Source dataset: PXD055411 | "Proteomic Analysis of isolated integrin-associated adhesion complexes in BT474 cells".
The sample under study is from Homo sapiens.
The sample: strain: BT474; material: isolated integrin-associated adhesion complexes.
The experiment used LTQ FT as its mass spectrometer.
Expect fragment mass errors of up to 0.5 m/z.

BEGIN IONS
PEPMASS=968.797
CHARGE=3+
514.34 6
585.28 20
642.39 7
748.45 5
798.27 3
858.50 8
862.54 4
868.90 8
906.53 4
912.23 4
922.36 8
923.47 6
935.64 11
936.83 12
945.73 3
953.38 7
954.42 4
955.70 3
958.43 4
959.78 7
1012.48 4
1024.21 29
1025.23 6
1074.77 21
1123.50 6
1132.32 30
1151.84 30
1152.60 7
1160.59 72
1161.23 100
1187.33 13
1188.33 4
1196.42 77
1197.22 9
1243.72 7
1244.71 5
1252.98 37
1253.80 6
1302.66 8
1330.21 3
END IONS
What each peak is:
* 922.36 = y7
* 748.45 = y11(2+)
* 1024.21 = y16(2+)
* 1074.77 = y17(2+) +T
* 1132.32 = y18(2+) +D
* 1160.59 = y19(2+) +G
* 1196.42 = y20(2+) +A
* 1252.98 = y21(2+) +L
* 514.34 = b5
* 585.28 = b6 +A
* 642.39 = b7 +G
* 858.50 = b9 +DT
* 935.64 = b17(2+)
* 958.43 = y15-H2O(2+)
* 1187.33 = y20-H2O(2+)
First choice: GIMVLAGDTLPIEVYC(+57.02)HLPVM(+15.99)C(+57.02)EDR
ID confidence: 0.75
Runners-up: GIMVLAGDTLPIEVYC(+57.02)HLP(+15.99)VMC(+57.02)EDR (0.20)
The peaks do not settle the modification site.
From protein: H/ACA ribonucleoprotein complex subunit 2 (NHP2, Q9NX24)
Organism: Homo sapiens
Precursor neutral mass: 2903.369 Da